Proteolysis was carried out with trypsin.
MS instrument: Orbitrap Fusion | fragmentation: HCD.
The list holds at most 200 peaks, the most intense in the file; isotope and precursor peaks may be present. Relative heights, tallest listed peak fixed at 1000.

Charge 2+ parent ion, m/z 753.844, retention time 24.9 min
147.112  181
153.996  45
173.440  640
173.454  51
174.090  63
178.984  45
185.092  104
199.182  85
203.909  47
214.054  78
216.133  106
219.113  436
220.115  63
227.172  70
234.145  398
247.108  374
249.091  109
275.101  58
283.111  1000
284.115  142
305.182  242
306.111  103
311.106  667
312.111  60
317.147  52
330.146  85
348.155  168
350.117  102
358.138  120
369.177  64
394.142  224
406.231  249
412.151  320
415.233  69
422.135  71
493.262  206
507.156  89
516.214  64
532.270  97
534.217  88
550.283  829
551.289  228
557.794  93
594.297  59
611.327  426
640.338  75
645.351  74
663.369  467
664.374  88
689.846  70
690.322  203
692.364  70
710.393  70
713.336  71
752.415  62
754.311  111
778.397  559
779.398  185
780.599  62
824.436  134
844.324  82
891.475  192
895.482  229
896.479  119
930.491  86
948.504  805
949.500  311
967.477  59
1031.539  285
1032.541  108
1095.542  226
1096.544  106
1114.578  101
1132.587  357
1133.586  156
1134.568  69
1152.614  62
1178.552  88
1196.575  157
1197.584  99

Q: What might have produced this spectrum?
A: M[+15.9949]YTM[+15.9949]GLDIGSTASK - almost certain, 99%

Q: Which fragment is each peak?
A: a2 (283.111), y6 (550.283), y10 (948.504), b2 (311.106), y8 (778.397), y7 (663.369), y2 (234.145), b2-CH4SO (247.108), y12-CH4SO (1132.587), b3 (412.151), y10 M+1 (949.500), y11-CH4SO (1031.539), y4 (406.231), y3 (305.182), y6 M+1 (551.289), y11 (1095.542), b3-H2O (394.142), y5 (493.262), y9 (891.475), y8 M+1 (779.398), y1 (147.112), b3-CH4SO (348.155), y12 (1196.575), y12-CH4SO M+1 (1133.586), a2 M+1 (284.115), internal TM[+15.9949] (249.091), y11-CH4SO M+1 (1032.541), y11 M+1 (1096.544), y2-H2O (216.133), internal TM[+15.9949]G (306.111), y12 M+1 (1197.584), y6-H2O (532.270), y7 M+1 (664.374), y10-H2O (930.491), b7 (844.324), y7-H2O (645.351), b2 M+1 (312.111), internal GSTA (317.147)

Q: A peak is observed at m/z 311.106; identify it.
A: The m/z 311.106 peak is b2, meaning the first 2 residues (MY), charge 1+.

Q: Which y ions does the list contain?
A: y1, y2, y3, y4, y5, y6, y7, y8, y9, y10, y11 and y12.

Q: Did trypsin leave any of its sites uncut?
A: Zero missed sites.

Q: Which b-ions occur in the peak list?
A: b2, b3 and b7.